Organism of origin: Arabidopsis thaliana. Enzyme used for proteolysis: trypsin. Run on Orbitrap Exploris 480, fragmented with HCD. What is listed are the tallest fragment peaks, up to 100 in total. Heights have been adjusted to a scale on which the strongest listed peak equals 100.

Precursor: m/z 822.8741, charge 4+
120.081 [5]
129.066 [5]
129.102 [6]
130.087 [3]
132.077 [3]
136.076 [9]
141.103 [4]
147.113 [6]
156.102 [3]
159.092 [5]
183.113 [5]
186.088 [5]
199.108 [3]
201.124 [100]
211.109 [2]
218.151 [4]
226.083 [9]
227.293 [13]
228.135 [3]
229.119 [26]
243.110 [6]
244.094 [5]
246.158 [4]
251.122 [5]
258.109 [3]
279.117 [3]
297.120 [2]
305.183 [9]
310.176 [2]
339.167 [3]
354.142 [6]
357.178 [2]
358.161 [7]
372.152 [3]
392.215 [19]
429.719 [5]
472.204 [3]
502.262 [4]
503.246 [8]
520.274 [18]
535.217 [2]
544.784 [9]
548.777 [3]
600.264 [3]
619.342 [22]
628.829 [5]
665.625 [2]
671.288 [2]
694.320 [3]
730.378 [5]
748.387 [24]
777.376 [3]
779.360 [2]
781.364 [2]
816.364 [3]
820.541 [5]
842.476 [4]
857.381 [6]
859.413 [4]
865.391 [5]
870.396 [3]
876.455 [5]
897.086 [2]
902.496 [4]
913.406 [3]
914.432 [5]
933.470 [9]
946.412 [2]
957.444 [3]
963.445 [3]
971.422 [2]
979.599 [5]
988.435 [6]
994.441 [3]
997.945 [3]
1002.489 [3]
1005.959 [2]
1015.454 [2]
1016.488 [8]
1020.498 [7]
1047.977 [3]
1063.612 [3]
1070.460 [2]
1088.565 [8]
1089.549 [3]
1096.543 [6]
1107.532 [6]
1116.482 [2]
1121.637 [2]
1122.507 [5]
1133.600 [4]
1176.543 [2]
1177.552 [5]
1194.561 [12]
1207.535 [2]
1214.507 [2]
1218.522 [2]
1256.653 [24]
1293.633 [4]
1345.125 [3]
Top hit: DIENQYETQITQIEHEVSSSGQEVQSSAK, carrying an aluminium ion in place of three protons (+23.958 Da) at an undetermined site
Match confidence: fairly confident, 90%
Lower-ranked matches: none found
Protein: Keratin, type I cytoskeletal 9 (KRT9, P35527)
Interpreted peaks: y1-H2O 129.102 | y1-NH3 130.087 | Y immonium 136.076 | y1 147.113 | internal GQ 186.088 | a2 201.124 | b2-H2O 211.109 | y2 218.151 | internal EN-H2O 226.083 | internal VQ 228.135 | b2 229.119 | internal NQ 243.110 | internal EN 244.094 | internal QE 258.109 | y3 305.183 | y6++ 310.176 | internal IEN-H2O 339.167 | internal ENQ-H2O 354.142 | internal IEN 357.178 | b3 358.161 | internal ENQ 372.152 | y4 392.215 | y8-H2O++ 429.719 | b4 472.204 | y5-H2O 502.262 | y5-NH3 503.246 | y5 520.274 | internal ENQY 535.217 | b5 600.264 | y6 619.342 | y7-H2O 730.378 | y7 748.387 | y8-NH3 859.413 | y24+++ 897.086 | y17++ 913.406 | y9 933.470 | y10-H2O 1002.489 | y10 1020.498 | b17++ 1047.977 | y11 1107.532 | y12-H2O 1176.543 | y12 1194.561 | y13 1293.633 | y24++ 1345.125